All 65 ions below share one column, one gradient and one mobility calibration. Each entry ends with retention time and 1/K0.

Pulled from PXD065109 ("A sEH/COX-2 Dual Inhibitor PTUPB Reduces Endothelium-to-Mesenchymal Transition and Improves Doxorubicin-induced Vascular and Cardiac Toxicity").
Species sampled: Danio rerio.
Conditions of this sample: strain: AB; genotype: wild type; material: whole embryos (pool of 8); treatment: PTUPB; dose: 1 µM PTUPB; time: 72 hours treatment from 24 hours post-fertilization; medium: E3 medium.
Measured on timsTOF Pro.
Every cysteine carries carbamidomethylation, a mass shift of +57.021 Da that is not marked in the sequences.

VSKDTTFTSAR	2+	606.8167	20.7	0.896
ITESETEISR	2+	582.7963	22.9	0.862
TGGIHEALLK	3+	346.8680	27.4	0.711
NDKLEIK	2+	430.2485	21.3	0.745
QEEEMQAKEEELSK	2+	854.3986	23.5	1.056
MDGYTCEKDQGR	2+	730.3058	18.8	0.960
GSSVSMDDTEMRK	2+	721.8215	23.0	0.965
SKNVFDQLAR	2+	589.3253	32.4	0.866
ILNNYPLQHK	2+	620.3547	28.1	0.906
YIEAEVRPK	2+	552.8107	23.5	0.888
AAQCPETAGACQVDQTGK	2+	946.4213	22.5	1.074
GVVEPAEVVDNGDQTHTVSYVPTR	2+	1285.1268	62.4	1.254
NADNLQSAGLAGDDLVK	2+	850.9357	53.6	1.048
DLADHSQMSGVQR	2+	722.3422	23.6	0.961
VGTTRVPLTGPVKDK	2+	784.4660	27.0	1.021
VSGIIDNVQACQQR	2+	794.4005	47.8	0.985
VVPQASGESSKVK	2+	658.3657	19.4	0.965
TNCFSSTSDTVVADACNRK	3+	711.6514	57.7	0.938
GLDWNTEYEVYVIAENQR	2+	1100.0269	66.5	1.173
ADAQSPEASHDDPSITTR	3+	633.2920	23.1	0.804
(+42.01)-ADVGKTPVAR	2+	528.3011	24.4	0.839
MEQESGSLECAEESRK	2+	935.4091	22.8	1.066
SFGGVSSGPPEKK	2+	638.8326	22.7	0.939
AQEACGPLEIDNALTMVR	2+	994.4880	66.7	1.145
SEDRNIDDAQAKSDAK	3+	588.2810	17.9	0.822
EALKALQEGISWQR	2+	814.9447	67.8	1.042
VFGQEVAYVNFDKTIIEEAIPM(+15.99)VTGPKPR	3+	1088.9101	68.4	1.229
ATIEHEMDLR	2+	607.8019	28.1	0.911
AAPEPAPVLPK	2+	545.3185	51.5	0.818
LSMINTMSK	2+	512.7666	33.5	0.813
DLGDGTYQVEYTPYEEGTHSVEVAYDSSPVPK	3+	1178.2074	63.2	1.064
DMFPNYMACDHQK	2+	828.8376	64.6	1.037
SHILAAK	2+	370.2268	18.2	0.747
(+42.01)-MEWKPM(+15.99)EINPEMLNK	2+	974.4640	64.1	1.112
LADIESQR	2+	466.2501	22.6	0.778
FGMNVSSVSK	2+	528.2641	31.5	0.839
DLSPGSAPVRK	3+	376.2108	22.6	0.718
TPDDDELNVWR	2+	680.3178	56.7	0.917
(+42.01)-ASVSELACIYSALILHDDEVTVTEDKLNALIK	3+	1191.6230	68.5	1.214
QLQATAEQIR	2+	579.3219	25.7	0.877
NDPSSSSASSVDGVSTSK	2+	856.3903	22.0	1.007
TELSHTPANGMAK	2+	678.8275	22.1	0.945
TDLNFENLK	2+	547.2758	56.3	0.851
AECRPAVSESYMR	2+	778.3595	25.7	0.982
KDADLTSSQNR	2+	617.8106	16.3	0.864
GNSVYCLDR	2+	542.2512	27.1	0.821
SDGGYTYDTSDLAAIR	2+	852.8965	53.2	1.028
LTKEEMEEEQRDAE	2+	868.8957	22.3	1.015
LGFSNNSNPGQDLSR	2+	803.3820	50.8	1.009
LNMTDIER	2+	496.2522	31.4	0.793
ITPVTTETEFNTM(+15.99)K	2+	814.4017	49.0	1.003
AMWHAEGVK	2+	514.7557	25.3	0.819
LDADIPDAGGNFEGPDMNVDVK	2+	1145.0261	56.2	1.184
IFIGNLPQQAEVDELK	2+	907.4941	64.0	1.075
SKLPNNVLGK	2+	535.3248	26.6	0.842
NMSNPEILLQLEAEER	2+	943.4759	66.4	1.105
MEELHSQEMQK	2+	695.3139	21.9	0.944
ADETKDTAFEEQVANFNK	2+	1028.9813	60.9	1.112
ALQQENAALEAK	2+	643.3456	25.1	0.912
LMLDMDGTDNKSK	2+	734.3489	31.0	1.007
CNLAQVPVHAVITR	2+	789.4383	67.7	1.049
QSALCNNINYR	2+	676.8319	27.9	0.919
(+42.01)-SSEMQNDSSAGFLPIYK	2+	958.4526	52.9	1.116
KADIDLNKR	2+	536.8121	19.8	0.855
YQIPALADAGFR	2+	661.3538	66.9	0.934